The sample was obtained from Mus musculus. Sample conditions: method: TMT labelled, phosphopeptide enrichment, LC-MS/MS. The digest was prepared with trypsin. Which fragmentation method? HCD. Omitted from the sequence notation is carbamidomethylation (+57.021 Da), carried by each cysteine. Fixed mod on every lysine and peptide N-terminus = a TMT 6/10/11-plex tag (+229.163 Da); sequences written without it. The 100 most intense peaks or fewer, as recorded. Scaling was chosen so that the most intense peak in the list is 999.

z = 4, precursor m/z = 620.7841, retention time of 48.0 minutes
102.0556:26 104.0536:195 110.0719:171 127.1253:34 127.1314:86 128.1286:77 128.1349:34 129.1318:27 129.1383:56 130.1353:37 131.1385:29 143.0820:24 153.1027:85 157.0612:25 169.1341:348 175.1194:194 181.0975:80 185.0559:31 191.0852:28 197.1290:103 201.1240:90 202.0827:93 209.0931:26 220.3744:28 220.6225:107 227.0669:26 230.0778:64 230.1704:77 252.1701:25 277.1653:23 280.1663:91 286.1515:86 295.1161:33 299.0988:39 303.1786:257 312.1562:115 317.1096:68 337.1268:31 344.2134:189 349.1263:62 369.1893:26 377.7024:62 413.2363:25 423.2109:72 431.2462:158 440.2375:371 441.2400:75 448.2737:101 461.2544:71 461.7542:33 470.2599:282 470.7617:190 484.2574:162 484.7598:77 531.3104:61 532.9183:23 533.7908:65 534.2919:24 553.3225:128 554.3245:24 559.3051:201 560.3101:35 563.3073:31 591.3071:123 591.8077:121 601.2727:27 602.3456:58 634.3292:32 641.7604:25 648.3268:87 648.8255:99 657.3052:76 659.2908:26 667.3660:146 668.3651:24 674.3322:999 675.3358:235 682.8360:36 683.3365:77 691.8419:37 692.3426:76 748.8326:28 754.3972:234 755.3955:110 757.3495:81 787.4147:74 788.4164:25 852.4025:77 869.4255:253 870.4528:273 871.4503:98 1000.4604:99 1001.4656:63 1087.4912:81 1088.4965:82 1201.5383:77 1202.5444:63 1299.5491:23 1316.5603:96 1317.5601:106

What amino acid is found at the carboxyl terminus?
Arginine, written R.

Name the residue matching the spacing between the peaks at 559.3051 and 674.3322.
The gap amounts to 115.0271; the matching residue is aspartate (D) at residue mass 115.0269.

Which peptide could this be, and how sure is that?
NSQDIT(+79.97)PVDNSMDSNIHQR, 0.99

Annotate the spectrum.
y1 (175.1194); y2 (303.1786); y3 (440.2375); y3²⁺ (220.6225); y4 (553.3225); y4²⁺ (277.1653); y5 (667.3660); y6 (754.3972); y6²⁺ (377.7024); y7 (869.4255); y8 (1000.4604); y9 (1087.4912); y10 (1201.5383); y10²⁺ (601.2727); y11 (1316.5603); b1 (344.2134); b2 (431.2462); b3 (559.3051); b4 (674.3322); b5 (787.4147); y2-NH3 (286.1515); y3-NH3 (423.2109); y6-NH3²⁺ (369.1893); y7-NH3 (852.4025); y11-NH3 (1299.5491); b2-H2O (413.2363); b4-NH3 (657.3052); b6-H3PO4 (870.4528); a3 (531.3104); internal PV-CO (169.1341); internal PV (197.1290); internal NS (202.0827); internal DN (230.0778); internal DNS-H2O (299.0988); internal PVD (312.1562); internal DNS (317.1096); immonium M (104.0536); immonium H (110.0719); intact tag (230.1704); tag reporter (127.1253); tag reporter (127.1314); tag reporter (128.1286); tag reporter (128.1349); tag reporter (129.1318); tag reporter (129.1383); tag reporter (130.1353); tag reporter (131.1385); y3+i (441.2400); y4+i (554.3245); b3+i (560.3101); y5+i (668.3651); b4+i (675.3358); y6+i (755.3955); b5+i (788.4164); b6-H3PO4+i (871.4503); y8+i (1001.4656); y9+i (1088.4965); y10+i (1202.5444); y11+i (1317.5601)

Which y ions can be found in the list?
y1, y2, y3, y4, y5, y6, y7, y8, y9, y10 and y11.

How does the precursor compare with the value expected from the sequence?
Theoretical m/z 620.7823; mass error +2.9 ppm.

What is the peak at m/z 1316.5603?
Identity of m/z 1316.5603: y11 - the last 11 residues (DNSMDSNIHQR), charge 1+.